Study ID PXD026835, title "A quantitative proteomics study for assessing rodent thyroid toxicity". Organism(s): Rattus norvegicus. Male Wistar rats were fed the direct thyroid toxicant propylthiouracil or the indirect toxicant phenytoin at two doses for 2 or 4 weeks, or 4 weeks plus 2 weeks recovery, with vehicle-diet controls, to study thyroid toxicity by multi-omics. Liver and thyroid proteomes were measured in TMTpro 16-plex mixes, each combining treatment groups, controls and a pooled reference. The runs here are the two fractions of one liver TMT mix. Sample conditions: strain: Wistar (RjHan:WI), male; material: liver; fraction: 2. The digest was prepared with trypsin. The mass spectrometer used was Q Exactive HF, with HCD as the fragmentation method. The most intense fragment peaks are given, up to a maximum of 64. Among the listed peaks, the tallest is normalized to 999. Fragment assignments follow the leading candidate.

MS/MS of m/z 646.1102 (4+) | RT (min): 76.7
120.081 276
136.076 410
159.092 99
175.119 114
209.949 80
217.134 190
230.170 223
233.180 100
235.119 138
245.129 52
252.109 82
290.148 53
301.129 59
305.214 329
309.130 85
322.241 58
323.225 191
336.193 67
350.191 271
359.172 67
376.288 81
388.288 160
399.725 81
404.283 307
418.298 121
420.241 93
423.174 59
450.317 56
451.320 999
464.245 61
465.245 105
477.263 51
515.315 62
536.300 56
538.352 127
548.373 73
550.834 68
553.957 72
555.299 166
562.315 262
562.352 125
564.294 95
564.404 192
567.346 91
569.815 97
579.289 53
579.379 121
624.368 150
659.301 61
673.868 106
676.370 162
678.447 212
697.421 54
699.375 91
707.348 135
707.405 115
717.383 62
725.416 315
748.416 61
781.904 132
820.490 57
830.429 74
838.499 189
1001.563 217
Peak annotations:
451.320	y1
564.404	y2
678.447	y3
404.283	b1
567.346	b2
624.368	b3
725.416	b4
838.499	b5
1001.563	b6
569.815	b7^2+
676.370	b9^2+
830.429	b12^2+
553.957	b12^3+
707.405	b4-H2O
820.490	b5-H2O
376.288	a1
697.421	a4
217.134	int. PF-CO
245.129	int. PF
252.109	int. NH
301.129	int. YH
309.130	int. NHG
359.172	int. NPF
423.174	int. NHGN
120.081	imm. F
136.076	imm. Y
305.214	cleaved tag
Putative peptide: [TMTpro]-VYGTIYHVNHGNPFNLK[TMTpro]
Chance of being right: 99%
Precursor error: +0.7 ppm | Explained intensity: 56% | Bond coverage: 12 of 16 | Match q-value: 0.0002 | Protein match: Glycine N-acyltransferase (Glyat, Q5PQT3) | Residues: 28-44 | Protein's organism: Rattus norvegicus | Neutral mass: 2580.412 Da | Order taken from the database: V8-N9, H10-N12, P13-F14